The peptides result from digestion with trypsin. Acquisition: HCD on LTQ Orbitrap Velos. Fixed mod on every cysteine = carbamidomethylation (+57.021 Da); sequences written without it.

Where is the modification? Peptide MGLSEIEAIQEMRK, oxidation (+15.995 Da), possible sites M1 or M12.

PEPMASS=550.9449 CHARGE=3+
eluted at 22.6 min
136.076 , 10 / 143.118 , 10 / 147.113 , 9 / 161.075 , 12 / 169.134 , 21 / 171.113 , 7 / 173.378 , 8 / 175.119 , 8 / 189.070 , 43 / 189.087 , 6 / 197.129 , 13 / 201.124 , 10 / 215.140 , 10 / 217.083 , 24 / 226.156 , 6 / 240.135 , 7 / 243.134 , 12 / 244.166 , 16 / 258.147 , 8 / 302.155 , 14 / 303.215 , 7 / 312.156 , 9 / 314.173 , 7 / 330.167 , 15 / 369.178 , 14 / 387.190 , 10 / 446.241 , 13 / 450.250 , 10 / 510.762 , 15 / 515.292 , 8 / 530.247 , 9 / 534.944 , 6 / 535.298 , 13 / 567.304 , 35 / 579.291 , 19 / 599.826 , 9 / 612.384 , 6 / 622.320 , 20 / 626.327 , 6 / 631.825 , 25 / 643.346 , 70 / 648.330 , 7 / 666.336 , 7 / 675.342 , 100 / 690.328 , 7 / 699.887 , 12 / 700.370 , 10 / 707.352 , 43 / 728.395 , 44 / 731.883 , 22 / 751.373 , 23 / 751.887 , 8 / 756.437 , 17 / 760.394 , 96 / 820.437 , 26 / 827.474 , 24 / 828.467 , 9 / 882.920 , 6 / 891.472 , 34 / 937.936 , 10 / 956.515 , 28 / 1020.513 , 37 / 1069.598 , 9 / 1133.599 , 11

site: M12 | peptide: MGLSEIEAIQEM(+15.99)RK. Localization to M12 is in line with y11 2+ at 675.342, y5 at 707.352 and y13 2+ at 760.394; localization to M1 is not.

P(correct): 0.99
Ions assigned: int. GL-CO 143.118, y1 147.113, a2 161.075, int. GL 171.113, b2 189.070, int. SE-CO 189.087, int. LS 201.124, int. EI-CO 215.140, int. SE 217.083, int. GLS-H2O 240.135, int. EI 243.134, int. GLS 258.147, b3 302.155, y2 303.215, int. LSE-H2O 312.156, int. IEA 314.173, int. LSE 330.167, int. GLSE 387.190, y7 2+ 446.241, y3 450.250, y8 2+ 510.762, y4-CH4SO 515.292, y9 2+ 567.304, y4 579.291, y10-CH4SO 2+ 599.826, y10 2+ 631.825, y11-CH4SO 2+ 643.346, y11-H2O 2+ 666.336, y11 2+ 675.342, y5-NH3 690.328, y12-CH4SO 2+ 699.887, y5 707.352, y13-CH4SO 2+ 728.395, y12 2+ 731.883, y13-NH3 2+ 751.887, y6-CH4SO 756.437, y13 2+ 760.394, y6 820.437, y7-CH4SO 827.474, y7 891.472, y8-CH4SO 956.515, y8 1020.513, y9-CH4SO 1069.598, y9 1133.599